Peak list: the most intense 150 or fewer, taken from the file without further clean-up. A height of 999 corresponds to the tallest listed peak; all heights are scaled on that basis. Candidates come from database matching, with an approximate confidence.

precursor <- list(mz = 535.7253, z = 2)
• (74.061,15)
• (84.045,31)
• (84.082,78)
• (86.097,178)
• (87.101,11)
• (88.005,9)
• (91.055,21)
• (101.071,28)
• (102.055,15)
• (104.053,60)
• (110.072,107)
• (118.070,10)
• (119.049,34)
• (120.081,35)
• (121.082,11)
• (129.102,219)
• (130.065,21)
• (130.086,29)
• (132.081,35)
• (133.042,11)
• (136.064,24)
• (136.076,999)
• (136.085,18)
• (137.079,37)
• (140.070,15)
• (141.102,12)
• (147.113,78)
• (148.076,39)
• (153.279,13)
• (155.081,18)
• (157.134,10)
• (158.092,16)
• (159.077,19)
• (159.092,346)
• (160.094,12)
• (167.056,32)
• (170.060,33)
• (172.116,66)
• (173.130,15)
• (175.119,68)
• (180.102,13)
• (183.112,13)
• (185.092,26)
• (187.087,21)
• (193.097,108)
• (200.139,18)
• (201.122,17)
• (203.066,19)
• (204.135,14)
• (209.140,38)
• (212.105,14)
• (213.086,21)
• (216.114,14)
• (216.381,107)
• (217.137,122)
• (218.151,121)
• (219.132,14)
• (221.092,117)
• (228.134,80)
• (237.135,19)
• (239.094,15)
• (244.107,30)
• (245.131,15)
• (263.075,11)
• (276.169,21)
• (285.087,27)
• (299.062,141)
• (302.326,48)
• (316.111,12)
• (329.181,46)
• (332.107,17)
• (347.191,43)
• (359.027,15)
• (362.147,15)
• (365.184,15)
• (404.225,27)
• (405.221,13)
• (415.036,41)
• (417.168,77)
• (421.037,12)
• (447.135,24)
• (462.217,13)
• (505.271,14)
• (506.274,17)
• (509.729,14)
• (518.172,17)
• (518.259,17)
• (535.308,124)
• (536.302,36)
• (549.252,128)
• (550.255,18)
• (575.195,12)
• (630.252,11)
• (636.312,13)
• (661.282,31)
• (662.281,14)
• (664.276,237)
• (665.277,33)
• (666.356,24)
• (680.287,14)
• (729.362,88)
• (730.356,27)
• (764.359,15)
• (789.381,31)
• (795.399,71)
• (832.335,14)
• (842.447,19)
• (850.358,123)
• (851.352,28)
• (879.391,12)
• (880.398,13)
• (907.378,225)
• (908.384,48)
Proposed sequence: YGWDSDEAK, secure, 99%
Molecular formula: C47H63N11O18
Calculated mass: 1069.4353 Da
Backbone bonds with an ion: 8 of 8
Taxon: Giardia duodenalis
Precursor neutral mass: 1069.436 Da
Stretches of unproven order: none
Marked peaks: 84.05 is immonium E-H2O; 84.08 is immonium K-NH3; 102.06 is immonium E; 129.10 is y1-H2O; 130.09 is y1-NH3; 136.08 is immonium Y; 137.08 is immonium Y M+1; 147.11 is y1; 159.09 is immonium W; 160.09 is immonium W M+1; 193.10 is a2; 200.14 is y2-H2O; 201.12 is y2-NH3; 203.07 is int(DS); 216.11 is int(GW-CO); 218.15 is y2; 221.09 is b2; 244.11 is int(GW); 329.18 is y3-H2O; 332.11 is int(SDE); 347.19 is y3; 417.17 is y7-NH3++; 447.14 is int(DSDE); 462.22 is y4; 549.25 is y5; 550.26 is y5 M+1; 664.28 is y6; 665.28 is y6 M+1; 850.36 is y7; 907.38 is y8; 908.38 is y8 M+1

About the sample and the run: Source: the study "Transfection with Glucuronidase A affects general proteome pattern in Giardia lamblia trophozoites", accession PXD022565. The sample was sourced from Giardia duodenalis assemblage B. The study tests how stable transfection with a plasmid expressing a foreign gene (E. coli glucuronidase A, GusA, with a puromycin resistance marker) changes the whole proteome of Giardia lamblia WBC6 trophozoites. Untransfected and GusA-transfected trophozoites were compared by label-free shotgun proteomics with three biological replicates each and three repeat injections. The digest was prepared with trypsin. Which instrument and fragmentation? Q Exactive HF and HCD.